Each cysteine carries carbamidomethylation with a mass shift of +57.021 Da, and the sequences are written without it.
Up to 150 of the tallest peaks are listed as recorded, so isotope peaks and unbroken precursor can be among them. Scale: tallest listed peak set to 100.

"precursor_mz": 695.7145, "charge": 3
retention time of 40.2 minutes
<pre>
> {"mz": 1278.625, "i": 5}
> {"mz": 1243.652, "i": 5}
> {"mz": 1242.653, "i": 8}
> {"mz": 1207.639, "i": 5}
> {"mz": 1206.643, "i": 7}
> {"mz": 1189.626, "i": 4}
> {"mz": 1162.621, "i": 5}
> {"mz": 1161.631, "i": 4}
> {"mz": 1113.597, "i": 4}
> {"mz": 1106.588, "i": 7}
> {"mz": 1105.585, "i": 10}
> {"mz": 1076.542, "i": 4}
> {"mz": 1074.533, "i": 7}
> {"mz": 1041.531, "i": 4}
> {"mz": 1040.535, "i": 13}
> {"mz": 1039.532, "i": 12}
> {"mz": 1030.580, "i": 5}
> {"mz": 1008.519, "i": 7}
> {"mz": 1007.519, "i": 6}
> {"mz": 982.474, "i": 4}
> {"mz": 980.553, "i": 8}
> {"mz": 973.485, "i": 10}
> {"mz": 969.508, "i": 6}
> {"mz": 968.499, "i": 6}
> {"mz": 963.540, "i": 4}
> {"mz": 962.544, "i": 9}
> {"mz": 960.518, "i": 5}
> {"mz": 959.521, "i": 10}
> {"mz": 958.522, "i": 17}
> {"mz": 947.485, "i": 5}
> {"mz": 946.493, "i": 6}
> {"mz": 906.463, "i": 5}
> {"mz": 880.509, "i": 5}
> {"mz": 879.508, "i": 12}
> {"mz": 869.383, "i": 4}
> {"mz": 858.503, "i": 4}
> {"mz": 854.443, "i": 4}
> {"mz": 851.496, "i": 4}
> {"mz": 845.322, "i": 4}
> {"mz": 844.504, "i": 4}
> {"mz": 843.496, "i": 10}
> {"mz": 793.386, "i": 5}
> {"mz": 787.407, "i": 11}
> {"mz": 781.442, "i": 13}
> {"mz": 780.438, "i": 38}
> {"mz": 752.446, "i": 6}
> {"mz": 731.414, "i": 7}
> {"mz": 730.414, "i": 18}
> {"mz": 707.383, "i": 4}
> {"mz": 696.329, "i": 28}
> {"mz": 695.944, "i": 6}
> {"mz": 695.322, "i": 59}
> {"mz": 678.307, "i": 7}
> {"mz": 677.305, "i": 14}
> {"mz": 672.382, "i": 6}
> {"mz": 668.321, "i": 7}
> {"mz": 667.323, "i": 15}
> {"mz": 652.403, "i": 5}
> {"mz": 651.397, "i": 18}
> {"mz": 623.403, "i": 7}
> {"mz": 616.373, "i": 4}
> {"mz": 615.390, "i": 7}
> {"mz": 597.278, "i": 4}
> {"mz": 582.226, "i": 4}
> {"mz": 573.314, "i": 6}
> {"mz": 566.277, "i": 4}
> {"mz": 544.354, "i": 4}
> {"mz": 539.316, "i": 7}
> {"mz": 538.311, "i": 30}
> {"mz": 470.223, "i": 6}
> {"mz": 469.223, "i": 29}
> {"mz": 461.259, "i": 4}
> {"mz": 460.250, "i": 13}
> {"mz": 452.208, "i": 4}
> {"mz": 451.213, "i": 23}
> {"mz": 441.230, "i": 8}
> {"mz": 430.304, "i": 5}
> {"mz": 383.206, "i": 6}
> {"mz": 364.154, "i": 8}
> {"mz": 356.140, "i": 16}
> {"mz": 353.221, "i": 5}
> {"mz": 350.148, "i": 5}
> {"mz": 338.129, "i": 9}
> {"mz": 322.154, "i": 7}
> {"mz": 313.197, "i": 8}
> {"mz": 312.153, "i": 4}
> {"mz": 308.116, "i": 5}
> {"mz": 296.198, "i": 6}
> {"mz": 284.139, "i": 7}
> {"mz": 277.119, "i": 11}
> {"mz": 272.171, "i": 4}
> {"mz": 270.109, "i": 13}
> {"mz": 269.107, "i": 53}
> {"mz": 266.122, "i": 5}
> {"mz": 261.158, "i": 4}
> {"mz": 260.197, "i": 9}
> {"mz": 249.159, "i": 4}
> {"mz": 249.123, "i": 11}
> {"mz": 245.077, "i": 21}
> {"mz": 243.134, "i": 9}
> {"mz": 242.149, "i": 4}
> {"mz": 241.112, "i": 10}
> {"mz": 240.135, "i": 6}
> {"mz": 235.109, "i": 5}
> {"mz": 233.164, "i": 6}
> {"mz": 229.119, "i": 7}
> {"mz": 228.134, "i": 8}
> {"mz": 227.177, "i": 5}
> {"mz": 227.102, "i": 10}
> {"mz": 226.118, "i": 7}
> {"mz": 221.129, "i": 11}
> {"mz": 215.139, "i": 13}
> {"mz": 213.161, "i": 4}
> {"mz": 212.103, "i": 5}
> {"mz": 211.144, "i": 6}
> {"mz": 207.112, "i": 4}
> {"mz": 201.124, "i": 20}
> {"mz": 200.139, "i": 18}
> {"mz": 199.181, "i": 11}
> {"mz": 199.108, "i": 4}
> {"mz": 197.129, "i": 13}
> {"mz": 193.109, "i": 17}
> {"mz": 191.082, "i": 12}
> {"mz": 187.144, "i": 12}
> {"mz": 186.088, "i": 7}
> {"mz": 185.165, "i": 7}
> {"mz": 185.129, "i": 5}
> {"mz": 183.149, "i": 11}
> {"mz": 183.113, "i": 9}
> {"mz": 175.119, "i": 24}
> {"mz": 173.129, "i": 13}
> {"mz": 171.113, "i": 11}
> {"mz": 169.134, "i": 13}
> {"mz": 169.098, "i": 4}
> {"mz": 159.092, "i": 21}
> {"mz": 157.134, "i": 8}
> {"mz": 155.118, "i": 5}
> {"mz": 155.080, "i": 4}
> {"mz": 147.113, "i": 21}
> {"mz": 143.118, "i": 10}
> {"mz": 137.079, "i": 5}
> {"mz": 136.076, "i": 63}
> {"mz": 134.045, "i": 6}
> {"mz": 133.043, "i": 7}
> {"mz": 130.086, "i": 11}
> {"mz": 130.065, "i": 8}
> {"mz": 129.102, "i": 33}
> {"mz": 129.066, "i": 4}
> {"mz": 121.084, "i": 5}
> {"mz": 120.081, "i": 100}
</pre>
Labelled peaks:
147.113	y1 +K
260.197	y2 +L
187.144	y3(2+) +I
430.304	y4 +G
544.354	y5 +N
615.390	y6 +A
730.414	y7 +D
843.496	y8 +I
958.522	y9 +D
1105.585	y10 +F
1206.643	y11 +T
313.197	b3 +RGV
538.311	b5 +PQ
651.397	b6 +I
780.438	b7 +E
879.508	b8 +V
980.553	b9 +T
1242.653	b11 +FD
129.102	y1-H2O
130.086	y1-NH3
1189.626	y11-NH3
962.544	b9-H2O
623.403	a6
752.446	a7
364.154	internal-TFD
120.081	immonium F
121.084	immonium F+i
539.316	b5+i
652.403	b6+i
731.414	y7+i
781.442	b7+i
844.504	y8+i
880.509	b8+i
959.521	y9+i
960.518	y9+2i
963.540	b9-H2O+i
1106.588	y10+i
1207.639	y11+i
1243.652	b11+i
Putative IDs:
- RGVPQIEVTFDIDANGILK, 0.99
Modified residues: none | Chemical formula: C93H153N25O29 | Theoretical neutral mass: 2084.1266 Da | Mass error: -2.4 ppm | Bonds covered: 15 of 18 | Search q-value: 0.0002 | Precursor neutral mass: 2084.122 Da

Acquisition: The peptides come from proteins digested with trypsin. Instrument = Q Exactive HF; fragmentation = HCD.